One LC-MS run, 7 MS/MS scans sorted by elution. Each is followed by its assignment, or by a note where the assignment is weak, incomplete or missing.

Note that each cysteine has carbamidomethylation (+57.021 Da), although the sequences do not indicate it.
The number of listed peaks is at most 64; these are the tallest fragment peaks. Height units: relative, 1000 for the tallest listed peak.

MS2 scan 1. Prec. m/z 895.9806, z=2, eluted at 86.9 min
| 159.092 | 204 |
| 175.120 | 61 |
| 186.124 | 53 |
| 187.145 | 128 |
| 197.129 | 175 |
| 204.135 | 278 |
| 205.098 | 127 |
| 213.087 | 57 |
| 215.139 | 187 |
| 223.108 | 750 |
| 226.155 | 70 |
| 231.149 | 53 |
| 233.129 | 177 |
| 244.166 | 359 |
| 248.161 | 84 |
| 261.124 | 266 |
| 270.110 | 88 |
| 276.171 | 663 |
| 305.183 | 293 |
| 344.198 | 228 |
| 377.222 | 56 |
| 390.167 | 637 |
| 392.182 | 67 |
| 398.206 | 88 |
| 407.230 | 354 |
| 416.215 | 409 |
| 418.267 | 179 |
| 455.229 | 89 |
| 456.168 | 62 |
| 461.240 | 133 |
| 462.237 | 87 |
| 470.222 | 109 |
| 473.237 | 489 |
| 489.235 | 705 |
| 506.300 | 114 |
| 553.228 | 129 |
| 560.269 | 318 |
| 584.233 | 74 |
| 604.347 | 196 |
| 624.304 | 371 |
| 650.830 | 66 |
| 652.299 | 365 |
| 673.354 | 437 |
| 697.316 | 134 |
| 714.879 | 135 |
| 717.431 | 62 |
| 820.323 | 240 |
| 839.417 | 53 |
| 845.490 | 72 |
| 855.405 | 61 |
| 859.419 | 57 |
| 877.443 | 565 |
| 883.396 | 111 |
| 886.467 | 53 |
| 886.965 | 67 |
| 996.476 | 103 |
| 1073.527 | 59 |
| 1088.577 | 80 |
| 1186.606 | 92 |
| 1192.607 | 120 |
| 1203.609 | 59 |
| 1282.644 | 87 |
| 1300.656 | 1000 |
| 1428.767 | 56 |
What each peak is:
159.09 imm(W)
187.15 a2
197.13 b2-H2O
215.14 b2
248.16 y2
305.18 y3
344.20 b3-H2O
377.22 int. TFK
418.27 y4
473.24 b8++
584.23 int. PDQDQ
604.35 y5
650.83 y11++
697.32 int. PDQDQL
714.88 y12++
717.43 y6
845.49 y7
886.47 parent-H2O++
886.97 parent-NH3++
1073.53 b9
1088.58 y9
1186.61 b10
1203.61 y10
1282.64 y11-H2O
1300.66 y11
Candidate: LTFKPDQDQLWLGTK via the M+1 peak
Certainty: very high
Other contenders: -
Protein: Ubiquitin-like domain-containing protein (A0A8R2QVD7)

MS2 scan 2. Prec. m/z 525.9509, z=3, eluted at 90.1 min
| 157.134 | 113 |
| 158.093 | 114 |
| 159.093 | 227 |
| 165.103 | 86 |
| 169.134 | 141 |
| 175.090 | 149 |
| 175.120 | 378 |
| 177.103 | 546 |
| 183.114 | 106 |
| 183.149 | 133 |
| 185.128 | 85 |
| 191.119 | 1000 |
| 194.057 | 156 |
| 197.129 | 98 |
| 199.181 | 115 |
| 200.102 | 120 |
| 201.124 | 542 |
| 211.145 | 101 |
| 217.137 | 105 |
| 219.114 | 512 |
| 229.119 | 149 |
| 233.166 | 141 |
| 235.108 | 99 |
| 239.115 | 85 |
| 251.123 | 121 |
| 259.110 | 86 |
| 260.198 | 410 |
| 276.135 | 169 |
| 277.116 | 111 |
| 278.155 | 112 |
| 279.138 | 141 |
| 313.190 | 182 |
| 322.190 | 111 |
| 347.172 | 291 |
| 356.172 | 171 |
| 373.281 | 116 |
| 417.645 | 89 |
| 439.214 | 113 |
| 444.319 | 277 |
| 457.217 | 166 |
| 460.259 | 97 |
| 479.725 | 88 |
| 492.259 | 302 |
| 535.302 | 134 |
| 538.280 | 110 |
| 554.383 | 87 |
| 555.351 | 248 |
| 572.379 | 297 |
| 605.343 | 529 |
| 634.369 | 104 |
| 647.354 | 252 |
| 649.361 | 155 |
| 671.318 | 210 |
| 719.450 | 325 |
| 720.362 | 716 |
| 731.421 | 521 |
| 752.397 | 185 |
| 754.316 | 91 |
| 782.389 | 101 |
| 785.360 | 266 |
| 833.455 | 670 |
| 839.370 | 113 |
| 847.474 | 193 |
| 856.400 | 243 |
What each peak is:
191.12 a2
219.11 b2
260.20 y2
313.19 int. QAI
347.17 int. AFQ
356.17 b3
373.28 y3
439.21 b4-H2O
444.32 y4
457.22 b4
460.26 int. FQAI
538.28 b5-H2O
555.35 y5-NH3
572.38 y5
671.32 b6
719.45 y6
752.40 y13++
785.36 b7
839.37 b8-NH3
856.40 b8
Candidate: AFHTVDNAFQAILK via the M+1 peak
Certainty: very high
Other contenders: -
Protein: CRAL-TRIO domain-containing protein (A0A8R2R2K7)

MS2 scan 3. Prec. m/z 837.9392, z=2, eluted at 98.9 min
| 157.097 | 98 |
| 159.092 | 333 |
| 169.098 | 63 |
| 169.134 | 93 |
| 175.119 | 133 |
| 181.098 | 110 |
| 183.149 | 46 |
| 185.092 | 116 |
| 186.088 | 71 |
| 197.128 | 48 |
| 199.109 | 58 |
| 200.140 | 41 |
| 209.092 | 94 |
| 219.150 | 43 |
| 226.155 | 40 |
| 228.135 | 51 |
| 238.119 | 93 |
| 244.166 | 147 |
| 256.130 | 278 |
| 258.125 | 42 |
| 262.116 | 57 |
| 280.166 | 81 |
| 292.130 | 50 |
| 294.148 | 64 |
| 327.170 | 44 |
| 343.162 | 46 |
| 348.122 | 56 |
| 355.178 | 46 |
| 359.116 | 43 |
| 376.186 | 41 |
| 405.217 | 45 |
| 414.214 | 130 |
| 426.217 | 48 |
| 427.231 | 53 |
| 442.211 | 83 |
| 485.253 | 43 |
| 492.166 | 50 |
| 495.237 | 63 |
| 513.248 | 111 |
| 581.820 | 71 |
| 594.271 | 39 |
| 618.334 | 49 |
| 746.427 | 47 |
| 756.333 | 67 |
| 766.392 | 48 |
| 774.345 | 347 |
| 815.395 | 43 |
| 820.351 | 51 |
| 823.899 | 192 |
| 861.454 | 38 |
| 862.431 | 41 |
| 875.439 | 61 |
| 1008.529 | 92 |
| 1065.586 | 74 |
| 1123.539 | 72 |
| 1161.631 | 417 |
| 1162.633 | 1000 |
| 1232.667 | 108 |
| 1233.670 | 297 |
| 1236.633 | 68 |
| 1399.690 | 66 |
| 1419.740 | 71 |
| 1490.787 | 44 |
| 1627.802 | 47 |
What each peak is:
157.10 a2
159.09 imm(W)
175.12 y1
185.09 b2
228.14 a3
238.12 b3-H2O
256.13 b3
355.18 int. PAW
414.21 a4
426.22 int. PAWA
442.21 b4
485.25 a5
495.24 b5-H2O
513.25 b5
1161.63 y11
1162.63 y11 iso1
1232.67 y12
1233.67 y12 iso1
Candidate: SPAWAPGGLSYAEIVR via the M+1 peak
Certainty: high
Other contenders: -

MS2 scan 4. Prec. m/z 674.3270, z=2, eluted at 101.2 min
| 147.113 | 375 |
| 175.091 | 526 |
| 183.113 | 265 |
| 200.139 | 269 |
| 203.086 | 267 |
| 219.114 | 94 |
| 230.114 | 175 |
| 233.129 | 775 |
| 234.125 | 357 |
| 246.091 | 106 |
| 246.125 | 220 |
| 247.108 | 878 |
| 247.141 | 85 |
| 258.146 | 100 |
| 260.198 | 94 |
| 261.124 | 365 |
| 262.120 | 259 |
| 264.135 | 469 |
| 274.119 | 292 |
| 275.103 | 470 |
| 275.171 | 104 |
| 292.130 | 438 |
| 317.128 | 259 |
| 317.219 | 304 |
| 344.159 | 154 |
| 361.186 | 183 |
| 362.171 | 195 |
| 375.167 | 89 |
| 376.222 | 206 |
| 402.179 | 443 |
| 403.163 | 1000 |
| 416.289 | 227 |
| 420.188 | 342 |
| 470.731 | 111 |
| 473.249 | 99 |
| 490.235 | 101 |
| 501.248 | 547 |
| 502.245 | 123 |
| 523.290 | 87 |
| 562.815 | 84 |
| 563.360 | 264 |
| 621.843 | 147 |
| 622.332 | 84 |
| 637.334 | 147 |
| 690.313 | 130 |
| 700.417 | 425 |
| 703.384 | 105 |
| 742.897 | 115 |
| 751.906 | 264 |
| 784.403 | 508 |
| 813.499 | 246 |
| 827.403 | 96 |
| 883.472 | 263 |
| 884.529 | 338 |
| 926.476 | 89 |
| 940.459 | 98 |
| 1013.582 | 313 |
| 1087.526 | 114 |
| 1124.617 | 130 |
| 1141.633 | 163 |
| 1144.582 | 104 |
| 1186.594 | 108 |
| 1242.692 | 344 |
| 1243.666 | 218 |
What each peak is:
147.11 y1
175.09 a2
203.09 b2
258.15 y2-NH3
275.17 y2
317.13 b3
376.22 y3
523.29 y4
637.33 y5
784.40 y6
883.47 y7
1144.58 y9
Candidate: AMNFVFNFTQK via the M+1 peak
Certainty: high
Other contenders: AMN[Deamidated]FVFNFTQK, very low
A deamidated peptide is hard to tell from a heavier isotope of the unmodified one.
Protein: Odorant binding protein (fmxg11J9, C0SQ82)

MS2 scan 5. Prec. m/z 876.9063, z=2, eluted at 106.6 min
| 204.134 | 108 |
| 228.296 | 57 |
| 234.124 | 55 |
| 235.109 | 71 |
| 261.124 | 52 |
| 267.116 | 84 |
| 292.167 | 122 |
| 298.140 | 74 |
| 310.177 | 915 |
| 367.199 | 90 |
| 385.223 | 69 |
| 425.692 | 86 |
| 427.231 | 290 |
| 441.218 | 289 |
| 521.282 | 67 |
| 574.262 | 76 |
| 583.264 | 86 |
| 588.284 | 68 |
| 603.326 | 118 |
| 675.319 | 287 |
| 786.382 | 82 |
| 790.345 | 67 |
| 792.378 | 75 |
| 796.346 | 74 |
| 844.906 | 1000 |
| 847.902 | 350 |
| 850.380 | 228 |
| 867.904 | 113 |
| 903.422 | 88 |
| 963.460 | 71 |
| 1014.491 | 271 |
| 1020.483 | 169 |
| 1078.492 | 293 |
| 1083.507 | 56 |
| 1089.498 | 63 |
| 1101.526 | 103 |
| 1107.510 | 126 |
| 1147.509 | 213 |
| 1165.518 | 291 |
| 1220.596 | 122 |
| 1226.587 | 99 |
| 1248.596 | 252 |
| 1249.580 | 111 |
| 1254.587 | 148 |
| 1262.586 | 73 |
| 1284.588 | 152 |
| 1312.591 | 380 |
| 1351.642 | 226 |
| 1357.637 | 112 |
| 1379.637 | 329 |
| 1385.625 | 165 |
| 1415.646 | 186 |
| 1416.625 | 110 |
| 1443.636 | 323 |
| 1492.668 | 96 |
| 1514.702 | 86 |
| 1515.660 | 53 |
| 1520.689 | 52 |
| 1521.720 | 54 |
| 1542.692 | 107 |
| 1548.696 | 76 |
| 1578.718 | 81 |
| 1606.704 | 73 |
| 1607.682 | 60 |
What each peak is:
235.11 int. SF
292.17 y2-H2O
310.18 y2
425.69 b6++
427.23 b3
441.22 y3
574.26 b4
583.26 b9++
588.28 y4
675.32 y5
786.38 b6-CH4SO
790.35 y6
844.91 parent-CH4SO++
850.38 b6
867.90 parent-H2O++
903.42 y7
963.46 b7
1014.49 b8-CH4SO
1078.49 b8
1101.53 b9-CH4SO
1147.51 b9-H2O
1165.52 b9
1248.60 b10-CH4SO
1262.59 y10-CH4SO
1284.59 a10
1312.59 b10
1379.64 b11-CH4SO
1415.65 a11
1443.64 b11
1542.69 b12-CH4SO
1606.70 b12
Candidate: [Acetyl]-RLDM[Oxidation]FELDSFMYK
Certainty: moderate
Other contenders: -

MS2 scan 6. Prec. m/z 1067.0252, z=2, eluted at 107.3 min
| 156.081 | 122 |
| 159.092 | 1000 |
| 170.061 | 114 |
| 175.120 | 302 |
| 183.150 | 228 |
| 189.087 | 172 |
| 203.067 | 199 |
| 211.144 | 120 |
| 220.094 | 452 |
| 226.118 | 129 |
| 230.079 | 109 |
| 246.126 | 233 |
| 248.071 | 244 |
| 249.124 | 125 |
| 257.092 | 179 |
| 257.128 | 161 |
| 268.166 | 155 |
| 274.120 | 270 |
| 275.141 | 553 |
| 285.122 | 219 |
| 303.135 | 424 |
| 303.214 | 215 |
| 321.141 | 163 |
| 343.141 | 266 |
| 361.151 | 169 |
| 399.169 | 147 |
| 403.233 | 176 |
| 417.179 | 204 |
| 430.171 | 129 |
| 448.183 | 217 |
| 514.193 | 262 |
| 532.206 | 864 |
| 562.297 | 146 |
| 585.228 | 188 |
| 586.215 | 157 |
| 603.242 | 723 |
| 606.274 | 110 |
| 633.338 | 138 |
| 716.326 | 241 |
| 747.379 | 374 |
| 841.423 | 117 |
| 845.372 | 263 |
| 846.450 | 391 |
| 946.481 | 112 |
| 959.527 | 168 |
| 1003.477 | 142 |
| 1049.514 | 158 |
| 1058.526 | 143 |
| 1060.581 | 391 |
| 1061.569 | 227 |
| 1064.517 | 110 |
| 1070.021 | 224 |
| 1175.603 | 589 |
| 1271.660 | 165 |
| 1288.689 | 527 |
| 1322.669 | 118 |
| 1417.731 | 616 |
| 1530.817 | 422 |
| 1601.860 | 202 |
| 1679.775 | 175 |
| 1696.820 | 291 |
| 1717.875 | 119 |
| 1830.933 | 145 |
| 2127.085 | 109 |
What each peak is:
230.08 int. ND
275.14 a2
285.12 b2-H2O
303.14 b2
303.21 y2
399.17 b3-H2O
417.18 b3
448.18 int. FNDA
514.19 b4-H2O
532.21 b4
562.30 y5
585.23 b5-H2O
586.22 b5-NH3
603.24 b5
633.34 y6
716.33 b6
747.38 y7
845.37 b7
846.45 y8
959.53 y9
1058.53 parent-NH3++
1060.58 y10
1175.60 y11
1271.66 y12-NH3
1288.69 y12
1417.73 y13
1530.82 y14
1601.86 y15
1830.93 y17
Candidate: [Delta:H(2)C(2)]-EFNDALELDTIVNASGDRK
Certainty: high
Other contenders: -
Protein: 30K protein 7 (693043, H9B440)

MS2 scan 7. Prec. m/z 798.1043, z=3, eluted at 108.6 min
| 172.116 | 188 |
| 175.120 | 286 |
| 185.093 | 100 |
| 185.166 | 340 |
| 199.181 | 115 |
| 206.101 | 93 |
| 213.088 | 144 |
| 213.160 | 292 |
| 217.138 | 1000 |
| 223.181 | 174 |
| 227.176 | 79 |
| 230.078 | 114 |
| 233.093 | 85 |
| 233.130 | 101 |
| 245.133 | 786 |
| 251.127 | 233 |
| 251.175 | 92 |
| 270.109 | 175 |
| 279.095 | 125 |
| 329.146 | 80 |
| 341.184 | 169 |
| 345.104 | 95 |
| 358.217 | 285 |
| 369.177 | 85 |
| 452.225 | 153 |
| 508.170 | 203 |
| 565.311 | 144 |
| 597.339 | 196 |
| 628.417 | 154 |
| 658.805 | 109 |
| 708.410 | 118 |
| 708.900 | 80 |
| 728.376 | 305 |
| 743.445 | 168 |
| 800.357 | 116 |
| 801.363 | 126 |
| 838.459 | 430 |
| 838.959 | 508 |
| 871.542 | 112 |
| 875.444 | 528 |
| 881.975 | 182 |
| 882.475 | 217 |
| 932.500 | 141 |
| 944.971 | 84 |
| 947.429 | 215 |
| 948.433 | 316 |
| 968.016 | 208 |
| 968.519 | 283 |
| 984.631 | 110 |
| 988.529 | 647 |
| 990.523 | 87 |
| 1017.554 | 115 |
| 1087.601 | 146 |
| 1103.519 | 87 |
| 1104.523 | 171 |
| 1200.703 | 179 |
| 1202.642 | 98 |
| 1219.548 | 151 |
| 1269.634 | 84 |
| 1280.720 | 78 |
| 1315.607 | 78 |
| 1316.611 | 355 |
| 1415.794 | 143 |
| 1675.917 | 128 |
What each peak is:
175.12 y1
217.14 a2
245.13 b2
358.22 b3
628.42 y5
743.45 y6
838.46 y14++
838.96 y14++ iso1
871.54 y7
881.98 y15++
882.48 y15++ iso1
932.50 y16++
968.02 y17++
968.52 y17++ iso1
984.63 y8
1017.55 y18++
1200.70 y10
1415.79 y12
1675.92 y14
Candidate: MIIVATSPYSQSELKDILNIR via the M+1 peak
Certainty: very high
Other contenders: -
Protein: RuvB-like helicase (A0A8R2AI03)

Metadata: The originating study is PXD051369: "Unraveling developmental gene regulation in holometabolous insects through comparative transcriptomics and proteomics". The sample comes from Bombyx mori. Sample conditions: material: whole animal; time: pupa, day 3 post-pupation; stage: pupa. Protein digestion was performed with trypsin. How were the spectra acquired? On Orbitrap Exploris 480, using HCD.